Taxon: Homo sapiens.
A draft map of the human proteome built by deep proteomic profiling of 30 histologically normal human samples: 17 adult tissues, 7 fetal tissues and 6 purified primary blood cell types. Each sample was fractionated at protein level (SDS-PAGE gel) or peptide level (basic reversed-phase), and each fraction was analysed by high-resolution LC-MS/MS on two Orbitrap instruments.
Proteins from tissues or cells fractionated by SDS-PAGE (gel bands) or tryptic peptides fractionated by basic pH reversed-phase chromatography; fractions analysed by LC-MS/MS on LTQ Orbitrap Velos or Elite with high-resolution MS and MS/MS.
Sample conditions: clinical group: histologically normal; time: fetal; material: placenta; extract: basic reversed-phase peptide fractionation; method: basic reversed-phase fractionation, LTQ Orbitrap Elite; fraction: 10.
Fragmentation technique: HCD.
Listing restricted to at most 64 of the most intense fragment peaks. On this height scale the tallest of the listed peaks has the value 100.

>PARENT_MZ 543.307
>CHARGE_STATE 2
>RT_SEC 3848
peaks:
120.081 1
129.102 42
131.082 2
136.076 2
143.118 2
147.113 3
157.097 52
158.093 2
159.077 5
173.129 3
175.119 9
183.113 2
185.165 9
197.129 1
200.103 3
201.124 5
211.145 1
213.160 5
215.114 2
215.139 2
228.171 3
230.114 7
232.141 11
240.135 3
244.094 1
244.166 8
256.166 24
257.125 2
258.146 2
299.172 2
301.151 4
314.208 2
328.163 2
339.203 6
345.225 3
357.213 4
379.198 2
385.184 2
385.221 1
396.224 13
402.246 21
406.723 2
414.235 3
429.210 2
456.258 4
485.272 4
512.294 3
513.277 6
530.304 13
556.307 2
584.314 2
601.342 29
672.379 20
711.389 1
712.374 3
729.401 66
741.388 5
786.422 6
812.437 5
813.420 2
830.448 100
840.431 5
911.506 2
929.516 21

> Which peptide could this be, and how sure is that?
(carb)-LVTGAAQGIGR - very strong

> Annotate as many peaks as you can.
830.448 (y9+); 729.401 (y8+); 157.097 (b1+); 129.102 (a1+); 601.342 (y6+); 256.166 (b2+); 929.516 (y10+); 402.246 (y4+); 672.379 (y7+); 530.304 (y5+); 396.224 (b4-H2O+); 232.141 (y2+); 175.119 (y1+); 230.114 (internal TGA); 339.203 (b3-H2O+); 513.277 (y5-NH3+); 159.077 (internal TG); 812.437 (y9-H2O+); 741.388 (b8+); 201.124 (internal VT); 485.272 (b5+); 456.258 (y10-H2O++); 301.151 (internal TGAA); 357.213 (b3+); 173.129 (internal VT-CO); 414.235 (b4+); 712.374 (y8-NH3+); 200.103 (internal AQ); 228.171 (a2+); 345.225 (y3+); 240.135 (internal VTG-H2O); 158.093 (y1-NH3+); 813.420 (y9-NH3+); 215.114 (y2-NH3+); 584.314 (y6-NH3+); 299.172 (internal QGI); 406.723 (y9-H2O++); 183.113 (internal VT-H2O); 556.307 (b6+); 131.082 (internal TG-CO); 328.163 (internal GAAQ); 257.125 (internal AQG); 258.146 (internal VTG); 385.221 (y4-NH3+)

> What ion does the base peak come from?
You are looking at y9+ at m/z 830.448, which corresponds to the last 9 residues (TGAAQGIGR), charge 1+.

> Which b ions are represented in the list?
b1, b2, b3, b4, b5, b6 and b8.

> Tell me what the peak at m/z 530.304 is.
The peak at m/z 530.304 is y5+: the last 5 residues (QGIGR), charge 1+.

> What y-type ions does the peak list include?
y1, y2, y3, y4, y5, y6, y7, y8, y9 and y10.